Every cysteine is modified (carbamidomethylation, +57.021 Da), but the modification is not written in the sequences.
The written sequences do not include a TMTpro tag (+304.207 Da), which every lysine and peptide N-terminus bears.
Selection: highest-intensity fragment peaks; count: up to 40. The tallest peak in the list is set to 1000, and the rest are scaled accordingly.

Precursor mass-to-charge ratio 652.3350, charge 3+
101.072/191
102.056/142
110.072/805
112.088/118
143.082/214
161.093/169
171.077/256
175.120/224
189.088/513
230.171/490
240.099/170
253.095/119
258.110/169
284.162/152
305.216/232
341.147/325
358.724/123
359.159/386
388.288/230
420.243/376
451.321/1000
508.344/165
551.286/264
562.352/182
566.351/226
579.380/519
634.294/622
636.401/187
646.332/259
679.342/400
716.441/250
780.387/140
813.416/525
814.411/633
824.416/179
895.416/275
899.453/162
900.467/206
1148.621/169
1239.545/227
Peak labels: 101.072 -> immonium Q; 110.072 -> immonium H; 253.095 -> int DH; 305.216 -> intact tag; 358.724 -> y3 2+; 420.243 -> b1; 451.321 -> y1; 551.286 -> b2; 562.352 -> y2-NH3; 579.380 -> y2; 646.332 -> precursor-H2O 3+; 679.342 -> b3; 716.441 -> y3; 780.387 -> b4; 895.416 -> b5; 1239.545 -> b8
Candidate sequences:
1. DMQTDTQDHQK: almost certain
Mods: only the fixed ones
Formula: C68[13C]14H133N19[15N]4O29S
Theoretical neutral mass: 1953.9711 Da
Precursor mass error: +6.2 ppm
Share of listed intensity explained: 45%
Cleavages seen: 8 of 10
Observed mass: 1953.983 Da
Order not shown by the fragments: T6-D8

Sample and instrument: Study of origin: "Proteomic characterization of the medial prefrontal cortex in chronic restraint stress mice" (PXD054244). Sample species: Mus musculus. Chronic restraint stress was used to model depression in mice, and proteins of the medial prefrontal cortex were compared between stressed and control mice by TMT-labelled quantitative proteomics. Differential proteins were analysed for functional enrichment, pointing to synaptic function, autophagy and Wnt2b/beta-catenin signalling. Sample conditions: material: medial prefrontal cortex. Proteins were digested with trypsin. The mass spectrometer was Orbitrap Fusion Lumos.